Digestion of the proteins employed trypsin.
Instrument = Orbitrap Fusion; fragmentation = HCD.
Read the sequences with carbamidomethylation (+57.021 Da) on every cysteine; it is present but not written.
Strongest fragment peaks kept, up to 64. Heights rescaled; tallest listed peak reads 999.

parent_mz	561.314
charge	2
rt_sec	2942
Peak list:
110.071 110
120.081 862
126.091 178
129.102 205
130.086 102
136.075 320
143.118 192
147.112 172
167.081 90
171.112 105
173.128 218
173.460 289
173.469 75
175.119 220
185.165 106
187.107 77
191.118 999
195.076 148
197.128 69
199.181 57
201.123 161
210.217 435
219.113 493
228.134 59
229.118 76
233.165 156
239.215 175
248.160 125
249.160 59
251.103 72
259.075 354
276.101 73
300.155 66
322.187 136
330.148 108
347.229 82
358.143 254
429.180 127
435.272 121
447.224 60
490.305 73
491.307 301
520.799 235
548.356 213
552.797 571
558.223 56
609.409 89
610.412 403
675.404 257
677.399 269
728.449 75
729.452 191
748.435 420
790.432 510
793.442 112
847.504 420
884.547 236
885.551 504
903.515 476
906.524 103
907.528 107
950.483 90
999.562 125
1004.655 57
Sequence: FAIDIGGSLTK
Confidence in the match: 35%
Alternatives: AFLDISQVTK [25%]; AFLDLSQVTK [20%]
Assigned peaks for the leading candidate: 120.081: immonium F | 129.102: y1-H2O+ | 130.086: y1-NH3+ | 147.112: y1+ | 191.118: a2+ | 219.113: b2+ | 228.134: int(IGG) | 248.160: y2+ | 300.155: int(AID) | 447.224: b4+ | 552.797: precursor-NH3++ | 675.404: y7+ | 790.432: y8+ | 903.515: y9+